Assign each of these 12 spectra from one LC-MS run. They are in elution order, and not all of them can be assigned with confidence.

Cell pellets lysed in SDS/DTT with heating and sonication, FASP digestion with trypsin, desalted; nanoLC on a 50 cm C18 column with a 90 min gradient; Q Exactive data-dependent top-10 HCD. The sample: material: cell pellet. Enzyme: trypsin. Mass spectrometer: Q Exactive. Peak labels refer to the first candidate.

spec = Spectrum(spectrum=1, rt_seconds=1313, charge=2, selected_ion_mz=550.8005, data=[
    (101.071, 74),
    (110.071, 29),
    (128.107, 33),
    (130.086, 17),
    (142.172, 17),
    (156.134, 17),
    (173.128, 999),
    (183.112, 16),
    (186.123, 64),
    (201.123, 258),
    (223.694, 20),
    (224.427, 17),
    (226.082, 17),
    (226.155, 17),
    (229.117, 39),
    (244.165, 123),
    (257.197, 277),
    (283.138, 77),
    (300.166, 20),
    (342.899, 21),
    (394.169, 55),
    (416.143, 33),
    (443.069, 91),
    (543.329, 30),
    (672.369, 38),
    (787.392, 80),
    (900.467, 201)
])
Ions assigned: 244.165 y2 | 543.329 y5 | 672.369 y6 | 787.392 y7 | 900.467 y8 | 201.123 b2 | 130.086 y1-NH3 | 226.155 y2-H2O | 183.112 b2-H2O | 173.128 a2 | 186.123 int. GK | 229.117 int. LD | 300.166 int. NGK | 416.143 int. DENG
What it could be: {"TVLDENGKPK": "99%"}
Molecular formula: C47H81N13O17
Theoretical neutral mass: 1099.5873 Da
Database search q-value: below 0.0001
Protein: Solute-binding protein family 5 domain-containing protein (HMPREF9195_01701, A0AA87NNS8)

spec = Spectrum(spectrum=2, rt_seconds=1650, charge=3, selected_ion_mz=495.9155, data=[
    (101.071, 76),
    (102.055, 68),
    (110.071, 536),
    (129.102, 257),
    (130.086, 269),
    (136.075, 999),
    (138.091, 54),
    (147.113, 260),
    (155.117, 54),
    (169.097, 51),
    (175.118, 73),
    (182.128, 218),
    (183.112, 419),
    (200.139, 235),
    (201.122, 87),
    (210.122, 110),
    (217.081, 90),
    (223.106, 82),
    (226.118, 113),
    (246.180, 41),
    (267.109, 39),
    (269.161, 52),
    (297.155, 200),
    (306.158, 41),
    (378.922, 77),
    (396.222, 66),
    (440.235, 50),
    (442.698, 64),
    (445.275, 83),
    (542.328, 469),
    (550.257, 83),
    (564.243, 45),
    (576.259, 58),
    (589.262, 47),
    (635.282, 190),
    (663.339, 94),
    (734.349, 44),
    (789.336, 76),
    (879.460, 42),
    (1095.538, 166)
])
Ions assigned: 147.113 y1 | 246.180 y2 | 445.275 y5 | 542.328 y6 | 879.460 y9 | 440.235 y9++ | 1095.538 y11 | 129.102 y1-H2O | 130.086 y1-NH3 | 210.122 b2-H2O | 589.262 b5-H2O | 789.336 b7-H2O | 576.259 b11-H2O++ | 101.071 a1 | 200.139 a2 | 169.097 int. PA | 217.081 int. SE | 226.118 int. PAG | 267.109 int. EH | 297.155 int. PAGA | 396.222 int. PAGAV | 102.055 imm(E) | 110.071 imm(H) | 136.075 imm(Y)
What it could be: {"QVYSEAEHPAGAVK": "90%"}
Molecular formula: C65H100N18O22
Theoretical neutral mass: 1484.7260 Da
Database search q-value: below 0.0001
Protein: DUF4349 domain-containing protein (HMPREF9195_01800, A0AA87TED5)

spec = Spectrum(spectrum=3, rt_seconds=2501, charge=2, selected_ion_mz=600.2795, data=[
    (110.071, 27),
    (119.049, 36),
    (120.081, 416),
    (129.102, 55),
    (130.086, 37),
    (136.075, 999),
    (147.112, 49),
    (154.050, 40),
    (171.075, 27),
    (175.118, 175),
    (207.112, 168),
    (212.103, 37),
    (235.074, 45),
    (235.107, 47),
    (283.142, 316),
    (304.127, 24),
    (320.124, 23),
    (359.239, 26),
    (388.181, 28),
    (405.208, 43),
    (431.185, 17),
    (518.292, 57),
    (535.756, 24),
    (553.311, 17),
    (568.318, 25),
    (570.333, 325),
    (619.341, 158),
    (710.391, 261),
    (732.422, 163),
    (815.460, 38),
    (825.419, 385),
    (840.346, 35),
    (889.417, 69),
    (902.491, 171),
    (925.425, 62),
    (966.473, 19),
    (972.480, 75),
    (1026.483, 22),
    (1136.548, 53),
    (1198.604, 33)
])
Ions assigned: 175.118 y1 | 359.239 y3 | 570.333 y5 | 889.417 y8 | 553.311 y5-NH3 | 710.391 y7-CH4SO | 825.419 y8-CH4SO | 283.142 a2 | 212.103 int. PN | 320.124 int. FDG | 120.081 imm(F) | 136.075 imm(Y)
What it could be: {"YFDGM[+15.9949]PNALR": "90%"}
Molecular formula: C53H78N14O16S
Theoretical neutral mass: 1198.5441 Da
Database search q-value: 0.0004
Protein: Flagellar filament outer layer protein FlaA (HMPREF9195_00014, A0AA87NNU0)

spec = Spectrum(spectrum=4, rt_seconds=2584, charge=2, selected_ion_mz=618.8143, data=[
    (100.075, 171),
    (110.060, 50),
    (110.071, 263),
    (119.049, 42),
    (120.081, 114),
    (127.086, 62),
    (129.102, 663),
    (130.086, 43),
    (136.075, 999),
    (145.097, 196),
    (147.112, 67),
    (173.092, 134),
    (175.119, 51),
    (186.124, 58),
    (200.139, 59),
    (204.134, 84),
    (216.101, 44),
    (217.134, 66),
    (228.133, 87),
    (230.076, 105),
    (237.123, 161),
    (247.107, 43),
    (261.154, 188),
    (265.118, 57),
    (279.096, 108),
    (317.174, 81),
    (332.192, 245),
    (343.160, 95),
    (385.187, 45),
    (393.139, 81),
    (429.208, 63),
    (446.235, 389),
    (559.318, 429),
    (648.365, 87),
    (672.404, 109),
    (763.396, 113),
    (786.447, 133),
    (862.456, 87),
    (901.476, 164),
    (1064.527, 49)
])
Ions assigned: 147.112 y1 | 204.134 y2 | 261.154 y3 | 332.192 y4 | 446.235 y5 | 559.318 y6 | 672.404 y7 | 786.447 y8 | 901.476 y9 | 1064.527 y10 | 173.092 b2 | 129.102 y1-H2O | 130.086 y1-NH3 | 186.124 y2-H2O | 429.208 y5-NH3 | 145.097 a2 | 200.139 int. NI-CO | 228.133 int. NI | 230.076 int. DN | 237.123 int. TY-CO | 247.107 int. TY-H2O | 265.118 int. TY | 279.096 int. YD | 343.160 int. DNI | 393.139 int. YDN | 136.075 imm(Y)
What it could be: {"ATYDNIINAGGK": "99%"}
Molecular formula: C53H85N15O19
Theoretical neutral mass: 1235.6146 Da
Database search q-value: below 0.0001
Protein: Uncharacterized protein (HMPREF9195_00888, A0AA87NR89)

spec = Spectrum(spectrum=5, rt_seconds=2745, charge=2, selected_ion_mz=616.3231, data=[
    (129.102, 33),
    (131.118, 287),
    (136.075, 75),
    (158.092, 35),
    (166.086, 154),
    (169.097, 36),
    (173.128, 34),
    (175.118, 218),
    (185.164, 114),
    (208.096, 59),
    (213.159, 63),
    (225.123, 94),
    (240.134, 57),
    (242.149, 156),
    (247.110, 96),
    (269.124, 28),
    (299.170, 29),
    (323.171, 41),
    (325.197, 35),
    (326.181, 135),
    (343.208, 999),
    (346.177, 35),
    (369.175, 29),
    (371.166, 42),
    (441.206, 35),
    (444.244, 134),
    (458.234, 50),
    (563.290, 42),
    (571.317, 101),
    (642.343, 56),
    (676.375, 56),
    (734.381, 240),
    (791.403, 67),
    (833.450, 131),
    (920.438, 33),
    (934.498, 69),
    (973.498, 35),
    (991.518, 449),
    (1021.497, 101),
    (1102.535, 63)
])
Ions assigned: 444.244 y4 | 642.343 y6 | 247.110 b2 | 346.177 b3 | 129.102 y1-H2O
What it could be: {"VM[+15.9949]VLMPTPAEK": "90%"}
Molecular formula: C54H94N12O16S2
Theoretical neutral mass: 1230.6352 Da
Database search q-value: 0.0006
Protein: Protein GrpE (grpE, A0AA87NVC7)
Further peaks fit a co-eluting peptide: LQGTVYLDPAR/2 at m/z 616.83, with 175.118 y1 | 242.149 b2 | 299.170 b3 | 343.208 y3 | 458.234 y4 | 571.317 y5 | 734.381 y6 | 833.450 y7 | 934.498 y8 | 991.518 y9

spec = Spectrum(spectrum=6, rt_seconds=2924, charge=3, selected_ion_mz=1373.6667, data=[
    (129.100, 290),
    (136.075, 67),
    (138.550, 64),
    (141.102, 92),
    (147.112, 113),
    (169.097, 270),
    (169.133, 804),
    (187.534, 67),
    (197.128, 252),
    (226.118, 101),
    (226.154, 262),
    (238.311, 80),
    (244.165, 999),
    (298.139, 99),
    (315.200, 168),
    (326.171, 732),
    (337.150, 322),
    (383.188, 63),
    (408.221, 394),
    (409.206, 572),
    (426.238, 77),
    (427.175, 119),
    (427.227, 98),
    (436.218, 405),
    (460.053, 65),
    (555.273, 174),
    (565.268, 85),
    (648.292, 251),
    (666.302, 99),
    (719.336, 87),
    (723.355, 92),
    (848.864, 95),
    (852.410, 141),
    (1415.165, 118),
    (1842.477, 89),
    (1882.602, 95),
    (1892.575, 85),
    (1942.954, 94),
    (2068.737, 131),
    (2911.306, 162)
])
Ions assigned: 147.112 y1 | 244.165 y2 | 315.200 y3 | 337.150 b3 | 436.218 b4 | 565.268 b5 | 666.302 b6 | 1942.954 b18 | 129.100 y1-H2O | 226.154 y2-H2O | 648.292 b6-H2O | 719.336 b7-H2O | 408.221 a4 | 298.139 int. PAE | 326.171 int. PVE | 555.273 int. PAEEK | 136.075 imm(Y)
What it could be: {"[-17.0265]-QQPVETAPAEEKPAEPEKAPEPQQQNAGTETTVYFAPK": "60%"}

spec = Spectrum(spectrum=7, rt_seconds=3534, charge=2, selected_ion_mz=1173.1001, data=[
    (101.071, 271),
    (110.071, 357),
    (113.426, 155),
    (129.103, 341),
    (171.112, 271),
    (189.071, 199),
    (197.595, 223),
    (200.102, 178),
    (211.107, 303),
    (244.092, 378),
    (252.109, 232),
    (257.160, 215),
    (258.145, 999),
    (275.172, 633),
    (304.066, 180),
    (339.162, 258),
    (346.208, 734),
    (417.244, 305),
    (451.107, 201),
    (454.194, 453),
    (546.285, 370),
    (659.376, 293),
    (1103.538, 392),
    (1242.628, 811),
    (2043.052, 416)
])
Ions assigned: 275.172 y2 | 346.208 y3 | 417.244 y4 | 546.285 y5 | 659.376 y6 | 1242.628 y12 | 1103.538 b10 | 129.103 y1-H2O | 257.160 y2-H2O | 258.145 y2-NH3 | 211.107 b2-H2O | 339.162 b3-H2O | 454.194 b4-H2O | 171.112 int. LG | 200.102 int. AQ | 244.092 int. QD | 252.109 int. HN | 101.071 imm(Q) | 110.071 imm(H)
What it could be: {"EVQDLGPLHNPANIMGIEAAQK": "90%"}
Molecular formula: C101H165N29O33S
Theoretical neutral mass: 2344.1845 Da
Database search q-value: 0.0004
Protein: Acetate kinase (ackA, A0AA87TG05)

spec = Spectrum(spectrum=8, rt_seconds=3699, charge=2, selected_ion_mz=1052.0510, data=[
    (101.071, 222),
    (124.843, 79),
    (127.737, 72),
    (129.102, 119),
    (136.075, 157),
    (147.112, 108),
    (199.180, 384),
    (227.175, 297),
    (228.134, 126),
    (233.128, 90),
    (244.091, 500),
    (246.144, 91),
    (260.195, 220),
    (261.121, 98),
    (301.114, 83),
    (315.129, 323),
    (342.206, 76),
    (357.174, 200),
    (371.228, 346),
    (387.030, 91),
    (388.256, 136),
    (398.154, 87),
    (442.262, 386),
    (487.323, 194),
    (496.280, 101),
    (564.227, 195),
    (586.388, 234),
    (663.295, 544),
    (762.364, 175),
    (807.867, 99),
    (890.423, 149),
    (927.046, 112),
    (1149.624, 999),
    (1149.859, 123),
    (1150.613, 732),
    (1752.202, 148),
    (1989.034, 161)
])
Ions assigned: 147.112 y1 | 260.195 y2 | 388.256 y3 | 487.323 y4 | 586.388 y5 | 1149.624 y10 | 227.175 b2 | 342.206 b3 | 129.102 y1-H2O | 371.228 y3-NH3 | 199.180 a2 | 301.114 int. GNE | 315.129 int. DQA | 357.174 int. LDQ | 564.227 int. PYSSE | 663.295 int. PYSSEV | 101.071 imm(Q) | 136.075 imm(Y)
What it could be: {"LLDQAGNELPYSSEVVQIK": "90%"}
Molecular formula: C93H151N23O32
Theoretical neutral mass: 2102.0895 Da
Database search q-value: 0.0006
Protein: Beta-galactosidase (HMPREF9195_01651, A0AA87TEP4)

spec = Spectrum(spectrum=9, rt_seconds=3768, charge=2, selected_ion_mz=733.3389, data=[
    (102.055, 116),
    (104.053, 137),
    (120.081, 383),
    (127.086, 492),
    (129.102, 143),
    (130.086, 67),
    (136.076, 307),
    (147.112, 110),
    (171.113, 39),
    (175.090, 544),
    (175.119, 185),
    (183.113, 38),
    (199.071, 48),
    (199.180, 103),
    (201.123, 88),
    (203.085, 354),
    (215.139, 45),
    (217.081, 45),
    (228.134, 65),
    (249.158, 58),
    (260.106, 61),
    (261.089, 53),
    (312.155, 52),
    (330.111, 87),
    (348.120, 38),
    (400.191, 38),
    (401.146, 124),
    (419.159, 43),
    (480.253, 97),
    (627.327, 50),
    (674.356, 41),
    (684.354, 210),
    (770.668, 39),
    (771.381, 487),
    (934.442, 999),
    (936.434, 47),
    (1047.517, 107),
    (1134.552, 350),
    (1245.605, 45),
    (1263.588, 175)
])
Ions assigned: 175.119 y1 | 480.253 y4 | 627.327 y5 | 684.354 y6 | 771.381 y7 | 934.442 y8 | 1047.517 y9 | 1134.552 y10 | 1263.588 y11 | 203.085 b2 | 419.159 b4 | 1245.605 y11-H2O | 401.146 b4-H2O | 175.090 a2 | 183.113 int. SI-H2O | 199.071 int. ES-H2O | 201.123 int. SI | 217.081 int. ES | 261.089 int. ME | 330.111 int. MES-H2O | 348.120 int. MES | 102.055 imm(E) | 104.053 imm(M) | 120.081 imm(F) | 136.076 imm(Y)
What it could be: {"AMESIYSGFGTFR": "99%"}
Molecular formula: C66H96N16O20S
Theoretical neutral mass: 1464.6708 Da
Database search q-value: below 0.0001
Protein: Xanthine/uracil/vitamin C permease (HMPREF9195_01870, A0AA87NPQ9)

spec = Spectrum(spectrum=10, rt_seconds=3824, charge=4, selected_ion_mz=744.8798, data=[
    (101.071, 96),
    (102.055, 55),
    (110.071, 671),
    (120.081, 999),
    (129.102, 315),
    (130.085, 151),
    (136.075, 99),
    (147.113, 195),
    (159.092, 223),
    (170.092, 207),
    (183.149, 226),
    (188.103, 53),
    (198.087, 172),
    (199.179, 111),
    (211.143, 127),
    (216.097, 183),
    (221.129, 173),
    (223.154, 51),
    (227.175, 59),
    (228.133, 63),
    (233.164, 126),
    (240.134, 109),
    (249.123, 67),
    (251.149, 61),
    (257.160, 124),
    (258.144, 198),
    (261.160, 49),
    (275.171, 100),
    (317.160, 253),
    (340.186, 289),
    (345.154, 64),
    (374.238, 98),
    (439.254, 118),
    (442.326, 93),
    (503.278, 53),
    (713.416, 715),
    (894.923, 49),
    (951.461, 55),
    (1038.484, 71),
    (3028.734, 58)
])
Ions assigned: 147.113 y1 | 275.171 y2 | 374.238 y3 | 503.278 y4 | 713.416 y6 | 216.097 b3 | 129.102 y1-H2O | 130.085 y1-NH3 | 257.160 y2-H2O | 258.144 y2-NH3 | 198.087 b3-H2O | 345.154 b4-H2O | 188.103 a3 | 183.149 int. LP-CO | 199.179 int. LL-CO | 211.143 int. LP | 221.129 int. TF-CO | 223.154 int. HL-CO | 227.175 int. LL | 228.133 int. LN | 233.164 int. FL-CO | 249.123 int. TF | 251.149 int. HL | 261.160 int. FL | 340.186 int. PIE | 439.254 int. PIEV | 101.071 imm(Q) | 102.055 imm(E) | 110.071 imm(H) | 120.081 imm(F) | 159.092 imm(W)
What it could be: {"GGTFLLNSHWNKDEVWEHLPIEVQK": "90%"}
Molecular formula: C137H202N36O39
Theoretical neutral mass: 2975.4930 Da
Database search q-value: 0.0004
Protein: Pyruvate:ferredoxin (Flavodoxin) oxidoreductase (HMPREF9195_00206, A0AA87NRN2)

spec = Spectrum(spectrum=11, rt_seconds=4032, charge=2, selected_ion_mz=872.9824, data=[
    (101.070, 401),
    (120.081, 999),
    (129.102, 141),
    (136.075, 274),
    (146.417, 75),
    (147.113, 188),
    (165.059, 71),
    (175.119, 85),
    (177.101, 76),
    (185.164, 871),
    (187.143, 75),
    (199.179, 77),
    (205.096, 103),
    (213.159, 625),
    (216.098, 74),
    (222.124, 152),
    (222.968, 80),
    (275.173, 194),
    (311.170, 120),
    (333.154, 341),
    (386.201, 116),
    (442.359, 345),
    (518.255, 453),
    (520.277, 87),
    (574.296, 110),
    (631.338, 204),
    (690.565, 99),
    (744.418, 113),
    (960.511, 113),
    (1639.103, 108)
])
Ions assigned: 147.113 y1 | 275.173 y2 | 518.255 y4 | 631.338 y5 | 744.418 y6 | 213.159 b2 | 129.102 y1-H2O | 386.201 y3-H2O | 185.164 a2 | 177.101 int. FG-CO | 205.096 int. FG | 216.098 int. NT | 333.154 int. FGQ | 101.070 imm(Q) | 120.081 imm(F)
What it could be: {"VIFGQQLNTLLNEQK": "90%"}
Molecular formula: C78H129N21O24
Theoretical neutral mass: 1743.9519 Da
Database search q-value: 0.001
Protein: Tetratricopeptide repeat protein (HMPREF9195_00764, A0AA87TFE4)

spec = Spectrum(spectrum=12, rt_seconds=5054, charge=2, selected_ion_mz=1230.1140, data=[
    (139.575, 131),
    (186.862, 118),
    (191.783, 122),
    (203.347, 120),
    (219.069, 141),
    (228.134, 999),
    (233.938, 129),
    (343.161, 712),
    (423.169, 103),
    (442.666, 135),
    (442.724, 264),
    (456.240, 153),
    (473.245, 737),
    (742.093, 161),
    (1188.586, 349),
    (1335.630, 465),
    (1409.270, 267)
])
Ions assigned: 473.245 y4 | 1188.586 y11 | 1335.630 y12 | 228.134 b2 | 343.161 b3 | 456.240 b4
What it could be: {"NLDILQQGEIFGEMAVLDNSPR": "90%"}
Molecular formula: C106H171N29O36S
Theoretical neutral mass: 2458.2162 Da
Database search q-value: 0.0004
Protein: Cyclic nucleotide-binding domain-containing protein (HMPREF9195_00482, A0AA87NSR7)